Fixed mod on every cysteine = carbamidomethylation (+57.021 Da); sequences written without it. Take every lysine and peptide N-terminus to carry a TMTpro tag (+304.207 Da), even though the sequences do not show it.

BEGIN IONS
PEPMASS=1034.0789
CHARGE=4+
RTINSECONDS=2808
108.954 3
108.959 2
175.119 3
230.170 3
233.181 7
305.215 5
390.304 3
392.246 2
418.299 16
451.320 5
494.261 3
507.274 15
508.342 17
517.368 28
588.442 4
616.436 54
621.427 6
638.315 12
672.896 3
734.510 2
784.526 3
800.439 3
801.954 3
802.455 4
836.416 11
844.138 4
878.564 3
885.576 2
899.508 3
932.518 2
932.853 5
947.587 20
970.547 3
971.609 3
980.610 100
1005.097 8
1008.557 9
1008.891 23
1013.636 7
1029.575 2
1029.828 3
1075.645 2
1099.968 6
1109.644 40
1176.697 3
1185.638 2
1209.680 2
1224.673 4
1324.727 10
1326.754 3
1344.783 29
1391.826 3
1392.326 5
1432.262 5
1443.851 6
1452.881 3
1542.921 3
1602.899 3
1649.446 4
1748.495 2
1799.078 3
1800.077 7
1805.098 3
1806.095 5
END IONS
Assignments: y1 at 175.119; y8 at 800.439; y9 at 899.508; y11 at 1109.644; y12 at 1224.673; y16 at 1602.899; y16++ at 801.954; y25++ at 1391.826; b1 at 392.246; b2 at 507.274; b3 at 638.315; b5 at 836.416; b20+++ at 844.138; b23+++ at 932.518; b25+++ at 1008.557; precursor-NH3++++ at 1029.575; PPAID internal at 494.261; intact tag at 305.215; y16++ iso1 at 802.455; b23+++ iso1 at 932.853; b25+++ iso1 at 1008.891; precursor-NH3++++ iso1 at 1029.828; y25++ iso1 at 1392.326
Best match: SDMPTPGTSATPGLRPGLGKPPAIDPLVNQAAAGLR at M+1 (possible)

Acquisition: Species of origin: Homo sapiens. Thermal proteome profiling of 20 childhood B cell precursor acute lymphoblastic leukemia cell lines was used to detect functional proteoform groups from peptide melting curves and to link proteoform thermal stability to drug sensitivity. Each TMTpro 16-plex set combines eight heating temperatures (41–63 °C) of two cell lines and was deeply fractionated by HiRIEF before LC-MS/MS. Recorded for this sample: material: cells; health: childhood B cell precursor acute lymphoblastic leukemia; extract: soluble protein after heat treatment; fraction: 56. Digestion enzyme: trypsin. Fragmentation by HCD; spectra measured on Q Exactive HF.